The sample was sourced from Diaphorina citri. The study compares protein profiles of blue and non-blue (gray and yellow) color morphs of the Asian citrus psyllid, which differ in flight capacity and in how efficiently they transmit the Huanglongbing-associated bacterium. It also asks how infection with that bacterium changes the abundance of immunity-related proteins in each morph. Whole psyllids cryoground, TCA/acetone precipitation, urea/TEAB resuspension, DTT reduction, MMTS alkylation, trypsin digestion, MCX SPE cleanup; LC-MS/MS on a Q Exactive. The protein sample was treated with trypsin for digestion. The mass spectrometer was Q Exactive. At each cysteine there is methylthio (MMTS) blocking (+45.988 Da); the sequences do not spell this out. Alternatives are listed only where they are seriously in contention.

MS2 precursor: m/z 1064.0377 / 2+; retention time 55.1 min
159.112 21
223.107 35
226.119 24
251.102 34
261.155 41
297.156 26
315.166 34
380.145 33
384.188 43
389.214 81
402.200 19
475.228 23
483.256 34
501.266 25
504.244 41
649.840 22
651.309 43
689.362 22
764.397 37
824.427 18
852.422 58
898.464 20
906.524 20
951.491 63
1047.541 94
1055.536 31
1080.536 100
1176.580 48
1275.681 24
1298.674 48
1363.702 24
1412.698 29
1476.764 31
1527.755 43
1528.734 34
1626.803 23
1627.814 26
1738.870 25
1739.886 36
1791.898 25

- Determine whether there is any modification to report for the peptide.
  No.

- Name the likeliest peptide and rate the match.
  SVQSVVDHVEPSVLFDGANK
Assignment confidence: secure, 99%
Other candidates: none

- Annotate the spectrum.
  a2 159.11 | y2 261.16 | b3-H2O 297.16 | b3 315.17 | b4-H2O 384.19 | y4 389.21 | b4 402.20 | b5-H2O 483.26 | b5 501.27 | y5 504.24 | y6 651.31 | y7 764.40 | a8 824.43 | b8 852.42 | b17^2+ 898.46 | b9 951.49 | y10 1047.54 | precursor-NH3^2+ 1055.54 | b10 1080.54 | y11 1176.58 | y12 1275.68 | b13 1363.70 | y13 1412.70 | b14 1476.76 | y14 1527.76 | y15 1626.80 | y15 isotope 1627.81 | b16 1738.87 | b16 isotope 1739.89